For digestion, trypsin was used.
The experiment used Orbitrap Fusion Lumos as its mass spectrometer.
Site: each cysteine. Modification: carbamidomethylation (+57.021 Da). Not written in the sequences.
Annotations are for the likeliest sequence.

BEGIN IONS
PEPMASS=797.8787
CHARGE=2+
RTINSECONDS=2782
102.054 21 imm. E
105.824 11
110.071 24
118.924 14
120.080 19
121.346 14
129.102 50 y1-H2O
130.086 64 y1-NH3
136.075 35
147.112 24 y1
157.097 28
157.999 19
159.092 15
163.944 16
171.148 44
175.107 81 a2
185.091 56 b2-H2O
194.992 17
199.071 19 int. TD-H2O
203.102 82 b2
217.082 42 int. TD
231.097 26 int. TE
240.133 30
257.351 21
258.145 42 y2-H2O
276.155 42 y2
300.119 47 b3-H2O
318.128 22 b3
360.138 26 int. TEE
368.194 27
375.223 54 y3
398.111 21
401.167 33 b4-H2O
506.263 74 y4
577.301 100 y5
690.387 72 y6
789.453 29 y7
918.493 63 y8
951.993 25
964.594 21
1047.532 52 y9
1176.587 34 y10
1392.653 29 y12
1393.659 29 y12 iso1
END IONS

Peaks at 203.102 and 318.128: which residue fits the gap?
The gap equals 115.026 and corresponds to aspartate (D), which has a residue mass of 115.027.

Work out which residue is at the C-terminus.
Lysine, K.

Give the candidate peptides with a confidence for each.
- TTDTEEEVLAMVEK - firm

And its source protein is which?
Deoxyribose-phosphate aldolase (deoC, A0A2A6EIM3), residues 65 to 78; the same sequence is also encoded elsewhere (other genes: 1).